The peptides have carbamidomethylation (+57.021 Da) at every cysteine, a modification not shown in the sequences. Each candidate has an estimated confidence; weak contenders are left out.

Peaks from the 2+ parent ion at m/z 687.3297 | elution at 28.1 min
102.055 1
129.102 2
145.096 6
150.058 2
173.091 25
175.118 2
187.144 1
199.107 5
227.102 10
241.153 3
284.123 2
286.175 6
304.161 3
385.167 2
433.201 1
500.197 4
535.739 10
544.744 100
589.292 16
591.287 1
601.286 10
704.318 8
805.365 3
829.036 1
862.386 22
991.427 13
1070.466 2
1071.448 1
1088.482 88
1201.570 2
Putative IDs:
* TAIPEGTN(deam)GVEER (prob. 0.99)
Modified residues: deamidation on N8 | Formula: C56H92N16O24 | Calculated monoisotopic mass: 1372.6470 Da | Mass error: -1.6 ppm | Backbone bonds with an ion: 10 of 12 | From protein: Dihydropyrimidinase-related protein 3 (DPYSL3, Q14195) | Residues: 349-361 | Protein's organism: Homo sapiens | Precursor neutral mass: 1372.645 Da
Assigned peaks:
102.055 → imm(E)
145.096 → a2
173.091 → b2
175.118 → y1
199.107 → int(PE-CO)
227.102 → int(PE)
284.123 → int(PEG)
286.175 → b3
304.161 → y2
385.167 → int(PEGT)
433.201 → y3
500.197 → int(PEGTN(deam))
535.739 → y10-H2O^2
544.744 → y10^2
589.292 → y5
601.286 → y11^2
704.318 → y6
805.365 → y7
862.386 → y8
991.427 → y9
1070.466 → y10-H2O
1071.448 → y10-NH3
1088.482 → y10
1201.570 → y11

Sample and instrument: Derived from Homo sapiens. The peptide ions were fragmented by HCD.